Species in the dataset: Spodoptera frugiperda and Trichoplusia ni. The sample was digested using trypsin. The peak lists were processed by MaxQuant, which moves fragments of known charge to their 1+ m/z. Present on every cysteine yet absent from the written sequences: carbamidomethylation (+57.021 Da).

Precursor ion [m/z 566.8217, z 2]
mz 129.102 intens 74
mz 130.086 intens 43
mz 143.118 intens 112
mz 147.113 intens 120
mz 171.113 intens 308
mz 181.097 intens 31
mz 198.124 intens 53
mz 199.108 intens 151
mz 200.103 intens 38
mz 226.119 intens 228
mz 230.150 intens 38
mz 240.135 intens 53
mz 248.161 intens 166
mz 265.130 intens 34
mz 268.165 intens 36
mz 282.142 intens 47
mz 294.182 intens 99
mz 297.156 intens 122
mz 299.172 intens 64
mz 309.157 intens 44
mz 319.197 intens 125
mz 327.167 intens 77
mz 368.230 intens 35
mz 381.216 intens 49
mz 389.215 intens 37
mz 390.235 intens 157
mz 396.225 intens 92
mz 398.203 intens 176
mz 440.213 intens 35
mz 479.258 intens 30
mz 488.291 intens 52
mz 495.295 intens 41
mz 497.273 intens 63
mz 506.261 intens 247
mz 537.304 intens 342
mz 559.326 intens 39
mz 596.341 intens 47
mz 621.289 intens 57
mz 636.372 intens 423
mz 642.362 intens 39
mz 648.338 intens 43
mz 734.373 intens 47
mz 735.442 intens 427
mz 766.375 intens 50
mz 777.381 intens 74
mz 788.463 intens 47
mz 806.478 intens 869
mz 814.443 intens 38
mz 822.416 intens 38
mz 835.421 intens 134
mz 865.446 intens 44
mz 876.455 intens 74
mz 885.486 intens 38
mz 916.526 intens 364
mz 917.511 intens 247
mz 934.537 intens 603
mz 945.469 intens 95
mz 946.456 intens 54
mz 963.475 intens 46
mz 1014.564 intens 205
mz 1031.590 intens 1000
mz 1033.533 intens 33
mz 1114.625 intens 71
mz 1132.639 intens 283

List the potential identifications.
- TPQAVVFAATK - 99%

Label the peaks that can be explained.
y(1)-H2O (129.102), y(1)-NH3 (130.086), y(1) (147.113), a(2) (171.113), b(2)-H2O (181.097), internal PQ-CO (198.124), b(2) (199.108), internal QA (200.103), internal PQ (226.119), y(2)-H2O (230.150), y(2) (248.161), internal PQA (297.156), a(3) (299.172), b(3)-H2O (309.157), y(3) (319.197), b(3) (327.167), y(4) (390.235), internal PQAV (396.225), b(4) (398.203), b(5)-H2O (479.258), internal PQAVV (495.295), b(5) (497.273), y(5) (537.304), b(6) (596.341), y(6) (636.372), internal PQAVVF (642.362), y(7) (735.442), y(8)-H2O (788.463), y(8) (806.478), b(8) (814.443), b(9) (885.486), y(9)-H2O (916.526), y(9)-NH3 (917.511), y(9) (934.537), y(10)-NH3 (1014.564), y(10) (1031.590), prec (1132.639)

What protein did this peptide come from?
RNA helicase (LOC118268544, A0A9R0F6Q9, Spodoptera frugiperda), residues 283 to 293 (not unique: other genes encoding it, 2).

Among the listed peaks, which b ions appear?
b2, b3, b4, b5, b6, b8 and b9.

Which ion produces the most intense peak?
m/z 1031.590 = y(10); the last 10 residues (PQAVVFAATK), charge 1+.